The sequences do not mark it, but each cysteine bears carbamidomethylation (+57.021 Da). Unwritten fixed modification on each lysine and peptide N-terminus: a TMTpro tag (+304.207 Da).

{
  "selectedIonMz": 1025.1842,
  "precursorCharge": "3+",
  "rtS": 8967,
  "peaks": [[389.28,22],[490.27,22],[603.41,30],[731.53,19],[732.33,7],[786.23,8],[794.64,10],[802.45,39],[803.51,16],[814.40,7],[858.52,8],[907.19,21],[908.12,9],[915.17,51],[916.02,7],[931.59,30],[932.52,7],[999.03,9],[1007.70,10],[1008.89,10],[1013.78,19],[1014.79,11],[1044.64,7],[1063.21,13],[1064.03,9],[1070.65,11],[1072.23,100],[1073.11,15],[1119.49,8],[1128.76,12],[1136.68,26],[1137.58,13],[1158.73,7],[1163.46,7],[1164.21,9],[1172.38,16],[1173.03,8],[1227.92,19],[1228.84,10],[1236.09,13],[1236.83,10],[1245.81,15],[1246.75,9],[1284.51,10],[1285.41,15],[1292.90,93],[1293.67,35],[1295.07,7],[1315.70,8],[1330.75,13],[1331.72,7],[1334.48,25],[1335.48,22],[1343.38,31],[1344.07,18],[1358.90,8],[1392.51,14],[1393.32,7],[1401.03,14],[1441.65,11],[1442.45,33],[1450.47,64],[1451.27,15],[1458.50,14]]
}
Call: YCGQLQM[+31.9898]IQEQISNLEAQITDVR, moderate, 80%; else none of these, very weak, 20%
Matched peaks: 389.28: y3 | 490.27: y4 | 603.41: y5 | 731.53: y6 | 802.45: y7 | 803.51: y7 13C | 858.52: b11²⁺ | 915.17: b12²⁺ | 931.59: y8 | 932.52: y8 13C | 1044.64: y9 | 1063.21: b15-H2O²⁺ | 1072.23: b15²⁺ | 1136.68: b16²⁺ | 1158.73: y10 | 1172.38: b17²⁺ | 1236.09: b18²⁺ | 1245.81: y11 | 1246.75: y11 13C | 1292.90: b19²⁺ | 1330.75: b8 | 1331.72: b8 13C | 1343.38: b20²⁺ | 1358.90: y12 | 1401.03: b21²⁺ | 1450.47: b22²⁺

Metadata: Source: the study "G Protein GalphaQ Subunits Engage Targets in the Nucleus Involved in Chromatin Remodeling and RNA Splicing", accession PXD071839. Taxonomy: Homo sapiens. Conditions of this sample: strain: HEK293A; material: cells; extract: streptavidin pulldown of biotinylated proteins; multiplexed conditions: Galphaq(Q209L)-TurboID, Galphaq(wild type)-TurboID, TurboID-CaaX control. Enzymatic digestion was performed using trypsin. Data were collected with CID fragmentation on Orbitrap Fusion. The fragment scans are low resolution (about ±0.5 m/z).